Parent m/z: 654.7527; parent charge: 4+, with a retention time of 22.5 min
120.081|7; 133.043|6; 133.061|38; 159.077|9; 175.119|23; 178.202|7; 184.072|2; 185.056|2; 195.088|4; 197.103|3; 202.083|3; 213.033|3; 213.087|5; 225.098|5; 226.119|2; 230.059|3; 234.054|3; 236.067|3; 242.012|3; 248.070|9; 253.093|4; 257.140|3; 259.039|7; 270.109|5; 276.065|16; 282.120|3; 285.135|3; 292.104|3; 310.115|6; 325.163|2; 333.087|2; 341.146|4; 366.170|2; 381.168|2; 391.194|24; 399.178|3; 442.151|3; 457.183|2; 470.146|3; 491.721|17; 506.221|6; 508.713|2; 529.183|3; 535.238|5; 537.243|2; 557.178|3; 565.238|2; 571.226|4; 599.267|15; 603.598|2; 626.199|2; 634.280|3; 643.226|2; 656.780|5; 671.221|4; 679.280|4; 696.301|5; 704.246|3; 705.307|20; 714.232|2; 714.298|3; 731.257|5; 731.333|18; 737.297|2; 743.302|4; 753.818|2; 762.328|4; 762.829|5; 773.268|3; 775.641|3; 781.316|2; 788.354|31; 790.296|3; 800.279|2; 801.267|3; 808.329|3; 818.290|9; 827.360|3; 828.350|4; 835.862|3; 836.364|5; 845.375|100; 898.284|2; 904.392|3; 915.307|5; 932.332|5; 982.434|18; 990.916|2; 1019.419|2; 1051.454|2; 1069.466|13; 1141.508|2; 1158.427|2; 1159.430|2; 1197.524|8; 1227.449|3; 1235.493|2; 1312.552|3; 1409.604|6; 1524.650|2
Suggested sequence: DC(cam)NSC(cam)GDHFNPDGASHGGPQDTDR
Reliability: high
Modified residues: carbamidomethylation on C2 and carbamidomethylation on C5
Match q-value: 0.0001
Order taken from the database: D1-C2, N3-D7, G13-A14, T22-D23
Interpreted peaks:
120.081,imm F
133.043,imm C(cam)
159.077,internal-AS
175.119,y1
184.072,internal-NS-18
195.088,internal-HG
197.103,internal-SH-28
202.083,internal-NS
213.087,internal-PD
225.098,internal-SH
226.119,internal-PQ
248.070,a2
253.093,internal-DH
257.140,internal-HF-28
270.109,internal-PDG
276.065,b2
282.120,internal-SHG
285.135,internal-HF
310.115,internal-GDH
333.087,internal-C(cam)GD
341.146,internal-PQD
366.170,y6^2+
391.194,y3
399.178,internal-HFN
457.183,internal-GDHF
470.146,internal-C(cam)GDH
491.721,y9^2+
506.221,y4
535.238,y10^2+
565.238,internal-PDGASH
599.267,y12^2+
634.280,y5
656.780,y13^2+
696.301,y14-18^2+
705.307,y14^2+
731.333,y6
753.818,y15-17^2+
762.328,y15^2+
762.829,y15^2+ iso1
788.354,y7
827.360,y8-18
828.350,y8-17
835.862,y16^2+
836.364,y16^2+ iso1
845.375,y8
904.392,y17^2+
982.434,y9
1051.454,y10-18
1069.466,y10
1197.524,y12
1312.552,y13
1409.604,y14

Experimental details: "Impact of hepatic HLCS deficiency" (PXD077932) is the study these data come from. This one is from Mus musculus. Conditions of this sample: run type: fraction series; material: liver; genotype: Hlcs floxed; time: 24 h fasted; tmt mix: eGFP-injected control and iCre-injected Hlcs liver knockout; fraction: 4. Protease for the digest: trypsin. Mass spectrometer Orbitrap Fusion Lumos, fragmentation HCD.